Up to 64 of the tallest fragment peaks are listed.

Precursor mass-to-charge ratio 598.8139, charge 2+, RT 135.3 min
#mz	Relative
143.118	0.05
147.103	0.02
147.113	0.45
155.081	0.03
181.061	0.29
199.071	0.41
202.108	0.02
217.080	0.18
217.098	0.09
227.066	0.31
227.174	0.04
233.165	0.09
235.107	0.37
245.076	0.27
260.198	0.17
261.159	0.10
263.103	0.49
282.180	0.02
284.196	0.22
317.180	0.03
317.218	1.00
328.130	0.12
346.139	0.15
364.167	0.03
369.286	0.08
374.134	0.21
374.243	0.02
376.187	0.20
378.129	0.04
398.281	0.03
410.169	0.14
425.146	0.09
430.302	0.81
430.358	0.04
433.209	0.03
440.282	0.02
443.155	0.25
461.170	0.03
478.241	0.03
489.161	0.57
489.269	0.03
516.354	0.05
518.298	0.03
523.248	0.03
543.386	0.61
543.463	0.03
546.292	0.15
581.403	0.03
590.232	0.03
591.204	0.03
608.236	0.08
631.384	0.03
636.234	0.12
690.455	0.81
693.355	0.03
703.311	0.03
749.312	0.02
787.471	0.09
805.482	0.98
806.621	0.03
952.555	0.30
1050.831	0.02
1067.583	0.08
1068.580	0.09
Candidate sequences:
1. EDFDFLLGLK: very strong, 99%
Modified residues: none
Bond coverage: 9 of 9
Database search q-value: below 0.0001
Source protein: Uncharacterized protein (B9G79_10575, A0A1Z3N978)
Protein positions: 1321-1330
Taxon: Bdellovibrio bacteriovorus
Order not shown by the fragments: none
Annotation:
m/z 147.113: y1 +K
m/z 260.198: y2 +L
m/z 317.218: y3 +G
m/z 430.302: y4 +L
m/z 543.386: y5 +L
m/z 690.455: y6 +F
m/z 805.482: y7 +D
m/z 952.555: y8 +F
m/z 1067.583: y9 +D
m/z 245.076: b2 +ED
m/z 787.471: y7-H2O
m/z 227.066: b2-H2O
m/z 374.134: b3-H2O
m/z 489.161: b4-H2O
m/z 636.234: b5-H2O
m/z 749.312: b6-H2O
m/z 217.080: a2
m/z 227.174: int LL
m/z 233.165: int FL-CO
m/z 235.107: int DF-CO
m/z 261.159: int FL
m/z 263.103: int DF
m/z 284.196: int LLG
m/z 374.243: int FLL
m/z 376.187: int DFL
m/z 378.129: int DFD
m/z 410.169: int FDF
m/z 489.269: int DFLL
m/z 1068.580: y9 M+1

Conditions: Conditions of this sample: organism: Bdellovibrio bacteriovorus; material: cells; extract: whole cell extract; method: Q Exactive, HCD, 120 min gradient. Proteins were subjected to digestion with trypsin. Fragmented by HCD.